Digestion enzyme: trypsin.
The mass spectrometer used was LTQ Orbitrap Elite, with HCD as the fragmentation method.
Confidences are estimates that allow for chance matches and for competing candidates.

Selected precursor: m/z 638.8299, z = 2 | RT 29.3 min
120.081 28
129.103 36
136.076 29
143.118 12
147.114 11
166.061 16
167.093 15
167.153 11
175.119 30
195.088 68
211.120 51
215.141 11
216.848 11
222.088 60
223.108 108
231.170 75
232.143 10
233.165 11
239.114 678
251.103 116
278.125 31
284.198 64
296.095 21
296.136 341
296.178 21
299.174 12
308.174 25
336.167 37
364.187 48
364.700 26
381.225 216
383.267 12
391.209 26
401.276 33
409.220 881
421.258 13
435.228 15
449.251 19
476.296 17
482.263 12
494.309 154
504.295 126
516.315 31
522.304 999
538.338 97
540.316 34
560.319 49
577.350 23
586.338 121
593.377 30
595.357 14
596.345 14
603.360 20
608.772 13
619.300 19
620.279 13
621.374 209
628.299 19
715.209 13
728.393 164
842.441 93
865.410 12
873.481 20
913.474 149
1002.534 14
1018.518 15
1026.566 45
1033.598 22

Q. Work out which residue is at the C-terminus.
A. Arginine [R].

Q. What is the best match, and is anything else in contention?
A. SYIANPDLVER
Confidence in the match: confident, 99%
Other candidates: none found

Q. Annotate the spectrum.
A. 136.076 [imm. Y]; 175.119 [y1]; 223.108 [a2]; 251.103 [b2]; 364.187 [b3]; 364.700 [y6++]; 435.228 [b4]; 516.315 [y4]; 728.393 [y6]; 842.441 [y7]; 913.474 [y8]; 1026.566 [y9]